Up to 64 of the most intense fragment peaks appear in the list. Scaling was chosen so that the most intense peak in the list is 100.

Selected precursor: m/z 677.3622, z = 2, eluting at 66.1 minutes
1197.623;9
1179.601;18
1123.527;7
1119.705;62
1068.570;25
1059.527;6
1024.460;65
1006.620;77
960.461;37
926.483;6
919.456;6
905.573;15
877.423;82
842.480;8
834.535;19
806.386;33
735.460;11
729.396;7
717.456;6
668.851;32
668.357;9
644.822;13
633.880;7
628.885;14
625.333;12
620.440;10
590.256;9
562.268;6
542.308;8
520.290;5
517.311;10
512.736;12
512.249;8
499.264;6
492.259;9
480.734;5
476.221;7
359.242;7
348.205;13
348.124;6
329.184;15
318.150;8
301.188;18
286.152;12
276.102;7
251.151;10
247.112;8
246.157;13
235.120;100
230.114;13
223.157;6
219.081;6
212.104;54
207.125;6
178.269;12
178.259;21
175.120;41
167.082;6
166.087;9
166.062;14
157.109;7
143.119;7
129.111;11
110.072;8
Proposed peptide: REPELPQSLER
ID confidence: 99%
Error: +3.7 ppm; Bonds covered: 5 of 10; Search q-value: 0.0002; From protein: DUF4174 domain-containing protein (NXC12_CH03004, A0AAN1BGT3); Location: 15-25; Neutral mass: 1352.710 Da
Marked peaks:
- 175.120: y1
- 668.851: precursor-17^2
- 1068.570: y9
- 1179.601: b10
- 625.333: b5
- 286.152: b2
- 1197.623: y10
- 668.357: precursor-18^2
- 512.249: b4
- 842.480: y7
- 157.109: y1-18
- 729.396: y6
- 919.456: b8-18
Probable co-eluting peptide: ASAVM[Oxidation]AEC[Carbamidomethyl]SALAR (2+, m/z 676.82): b3 230.114, y2 246.157, b4 329.184, y3 359.242, b5 476.221, y5 517.311, y7 806.386, y8 877.423, y9 1024.460, y10 1123.527

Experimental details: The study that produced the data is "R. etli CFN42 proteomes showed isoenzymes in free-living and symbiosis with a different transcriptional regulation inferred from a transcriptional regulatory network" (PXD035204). The sample comes from Rhizobium etli CFN 42. Conditions of this sample: strain: CFN42; material: bacteroids from root nodules; setting: symbiosis with Phaseolus vulgaris; time: 18 days post-inoculation. Protein digestion was performed with trypsin. For these measurements the instrument was LTQ and fragmentation was done by HCD.